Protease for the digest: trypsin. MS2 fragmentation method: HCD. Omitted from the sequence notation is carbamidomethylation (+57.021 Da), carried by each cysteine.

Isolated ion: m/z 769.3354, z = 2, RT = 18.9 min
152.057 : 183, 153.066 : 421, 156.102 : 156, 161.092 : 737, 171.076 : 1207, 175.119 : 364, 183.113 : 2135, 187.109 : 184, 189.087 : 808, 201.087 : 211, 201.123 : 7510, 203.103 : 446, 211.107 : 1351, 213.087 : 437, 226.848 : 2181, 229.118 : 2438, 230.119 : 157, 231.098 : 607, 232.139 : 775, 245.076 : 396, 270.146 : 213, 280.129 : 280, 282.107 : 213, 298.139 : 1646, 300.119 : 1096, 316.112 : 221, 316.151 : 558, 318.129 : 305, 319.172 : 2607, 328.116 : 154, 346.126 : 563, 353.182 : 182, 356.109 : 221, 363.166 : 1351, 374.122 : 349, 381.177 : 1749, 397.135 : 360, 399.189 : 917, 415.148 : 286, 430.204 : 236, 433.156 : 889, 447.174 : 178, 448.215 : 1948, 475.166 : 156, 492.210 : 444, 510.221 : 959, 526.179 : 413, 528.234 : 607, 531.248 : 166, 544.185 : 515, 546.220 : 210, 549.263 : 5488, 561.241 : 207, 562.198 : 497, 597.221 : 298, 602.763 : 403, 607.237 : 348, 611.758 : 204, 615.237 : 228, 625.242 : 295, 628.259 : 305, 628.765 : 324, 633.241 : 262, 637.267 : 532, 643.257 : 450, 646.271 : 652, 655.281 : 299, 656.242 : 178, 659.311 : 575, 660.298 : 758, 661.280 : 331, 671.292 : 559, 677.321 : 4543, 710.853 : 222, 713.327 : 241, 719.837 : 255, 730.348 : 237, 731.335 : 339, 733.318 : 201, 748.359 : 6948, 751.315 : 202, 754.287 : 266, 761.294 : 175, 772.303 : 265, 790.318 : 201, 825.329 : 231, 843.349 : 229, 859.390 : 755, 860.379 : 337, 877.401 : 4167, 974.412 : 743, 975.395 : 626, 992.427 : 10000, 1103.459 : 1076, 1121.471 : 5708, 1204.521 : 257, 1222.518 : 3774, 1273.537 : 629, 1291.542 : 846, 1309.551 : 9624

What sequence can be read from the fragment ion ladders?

The neutral mass calculated from the precursor m/z 769.3354 and charge 2+ is 1536.656 Da.

y series, C-terminal end first, starting from the mass of water plus a proton (19.018):
y1 175.119: +156.101 = R
y2 232.139: +57.020 = G
y3 319.172: +87.033 = S
y4 448.215: +129.043 = E
y5 549.263: +101.048 = T
y6 677.321: +128.058 = Q
y7 748.359: +71.038 = A
y8 877.401: +129.042 = E
y9 992.427: +115.026 = D
y10 1121.471: +129.044 = E
y11 1222.518: +101.047 = T
y12 1309.551: +87.033 = S
Spacing between the final y ion and MH+: 228.11 = possibly D + L/I, or E + V, or M + P (order not shown)

b-ion series, N-terminus onward, starting at 1.007 (a proton):
b2 229.118: +228.111 = possibly D + L/I, or E + V, or M + P (order not shown)
b3 316.151: +87.033 = S
b? 790.318: +474.167 = a stretch of undetermined residues

The steps fix {228.111}STEDEAQTESGR, where a mass stands for residues that they leave open.

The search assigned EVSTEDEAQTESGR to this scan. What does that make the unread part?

228.111: EV, 228.111 by calculation
The peptide's calculated mass is 1536.654 Da.

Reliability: 99%
Peak annotations: [(175.119, "y1"), (232.139, "y2"), (319.172, "y3"), (448.215, "y4"), (549.263, "y5"), (677.321, "y6"), (748.359, "y7"), (877.401, "y8"), (992.427, "y9"), (1121.471, "y10"), (561.241, "y10 2+"), (1222.518, "y11"), (611.758, "y11 2+"), (1309.551, "y12"), (655.281, "y12 2+"), (229.118, "b2"), (316.151, "b3"), (790.318, "b7"), (430.204, "y4-H2O"), (531.248, "y5-H2O"), (659.311, "y6-H2O"), (660.298, "y6-NH3"), (730.348, "y7-H2O"), (731.335, "y7-NH3"), (859.390, "y8-H2O"), (860.379, "y8-NH3"), (974.412, "y9-H2O"), (975.395, "y9-NH3"), (1103.459, "y10-H2O"), (602.763, "y11-H2O 2+"), (1291.542, "y12-H2O"), (646.271, "y12-H2O 2+"), (211.107, "b2-H2O"), (298.139, "b3-H2O"), (399.189, "b4-H2O"), (528.234, "b5-H2O"), (643.257, "b6-H2O"), (772.303, "b7-H2O"), (201.123, "a2"), (161.092, "int(ST-CO)"), (171.076, "int(ST-H2O)"), (187.109, "int(VS)"), (189.087, "int(ST)"), (201.087, "int(EA)"), (203.103, "int(TE-CO)"), (213.087, "int(TE-H2O)"), (231.098, "int(TE)"), (245.076, "int(ED)"), (300.119, "int(STE-H2O)"), (316.112, "int(DEA)"), (318.129, "int(STE)"), (328.116, "int(TED-H2O)"), (346.126, "int(TED)"), (356.109, "int(EDE-H2O)"), (374.122, "int(EDE)"), (433.156, "int(STED)"), (475.166, "int(TEDE)")]